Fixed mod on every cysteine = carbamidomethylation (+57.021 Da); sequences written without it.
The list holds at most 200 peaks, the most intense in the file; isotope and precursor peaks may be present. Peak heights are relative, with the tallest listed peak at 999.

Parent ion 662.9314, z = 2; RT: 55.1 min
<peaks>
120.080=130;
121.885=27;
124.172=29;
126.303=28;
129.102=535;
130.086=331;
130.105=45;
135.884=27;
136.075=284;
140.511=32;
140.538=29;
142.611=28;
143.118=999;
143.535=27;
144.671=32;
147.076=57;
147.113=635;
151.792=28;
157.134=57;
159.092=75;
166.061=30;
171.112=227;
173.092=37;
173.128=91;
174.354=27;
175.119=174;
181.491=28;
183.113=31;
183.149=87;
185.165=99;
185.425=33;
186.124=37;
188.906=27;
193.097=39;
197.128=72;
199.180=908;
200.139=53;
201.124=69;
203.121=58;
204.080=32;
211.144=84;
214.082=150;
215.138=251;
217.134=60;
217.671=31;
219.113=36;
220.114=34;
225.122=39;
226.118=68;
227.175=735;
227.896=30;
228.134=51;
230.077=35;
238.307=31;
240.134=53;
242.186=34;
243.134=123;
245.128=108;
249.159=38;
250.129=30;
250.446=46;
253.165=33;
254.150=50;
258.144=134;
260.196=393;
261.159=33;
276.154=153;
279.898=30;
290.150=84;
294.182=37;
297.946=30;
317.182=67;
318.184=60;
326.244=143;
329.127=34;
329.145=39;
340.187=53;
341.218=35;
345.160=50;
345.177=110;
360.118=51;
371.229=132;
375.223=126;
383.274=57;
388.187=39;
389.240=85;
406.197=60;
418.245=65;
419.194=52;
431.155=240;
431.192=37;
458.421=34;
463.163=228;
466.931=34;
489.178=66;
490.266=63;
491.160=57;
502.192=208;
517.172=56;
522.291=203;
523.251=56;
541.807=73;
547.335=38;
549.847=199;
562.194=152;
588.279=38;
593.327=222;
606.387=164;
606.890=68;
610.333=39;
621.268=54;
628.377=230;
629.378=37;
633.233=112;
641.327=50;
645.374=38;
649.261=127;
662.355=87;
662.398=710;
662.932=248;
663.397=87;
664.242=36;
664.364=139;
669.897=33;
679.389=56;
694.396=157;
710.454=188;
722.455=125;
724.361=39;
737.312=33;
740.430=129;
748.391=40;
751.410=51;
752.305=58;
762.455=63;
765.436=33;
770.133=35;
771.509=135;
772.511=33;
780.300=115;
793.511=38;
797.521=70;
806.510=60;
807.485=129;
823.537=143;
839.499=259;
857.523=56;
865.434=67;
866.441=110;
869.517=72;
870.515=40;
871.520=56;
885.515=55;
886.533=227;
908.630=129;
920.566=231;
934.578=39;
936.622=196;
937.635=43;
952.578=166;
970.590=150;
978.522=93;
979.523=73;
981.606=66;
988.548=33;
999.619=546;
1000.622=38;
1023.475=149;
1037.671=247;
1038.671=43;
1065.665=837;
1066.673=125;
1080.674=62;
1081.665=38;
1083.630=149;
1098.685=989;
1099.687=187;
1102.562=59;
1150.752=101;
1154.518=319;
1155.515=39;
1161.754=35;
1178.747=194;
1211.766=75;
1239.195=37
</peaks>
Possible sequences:
1. LIVLDRLIELK (firm)
PTMs: none; Calculated monoisotopic mass: 1323.8490 Da; Mass error: -0.5 ppm; Species: Homo sapiens; Measured neutral mass: 1323.848 Da; Order not shown by the fragments: none
Marked peaks:
147.113 y1
260.196 y2
389.240 y3
771.509 y6
886.533 y7
999.619 y8
1098.685 y9
549.847 y9^2+
1211.766 y10
606.387 y10^2+
227.175 b2
326.244 b3
710.454 b6
823.537 b7
936.622 b8
1065.665 b9
1178.747 b10
129.102 y1-H2O
130.086 y1-NH3
242.186 y2-H2O
371.229 y3-H2O
981.606 y8-H2O
1080.674 y9-H2O
806.510 b7-NH3
199.180 a2
908.630 a8
1037.671 a9
1150.752 a10
662.932 precursor^2+
215.138 internal-IE-CO
225.122 internal-IE-H2O
243.134 internal-IE
383.274 internal-RLI
130.105 y1-H2O isotope
606.890 y10^2+ isotope
772.511 y6 isotope
1000.622 y8 isotope
1038.671 a9 isotope
1066.673 b9 isotope
1099.687 y9 isotope

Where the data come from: This one is from Homo sapiens. Experimental condition: clinical group: histologically normal; time: fetal; material: testis; extract: basic reversed-phase peptide fractionation; method: basic reversed-phase fractionation, LTQ Orbitrap Elite; fraction: 03. Protease used: trypsin. MS2 fragmentation method: HCD.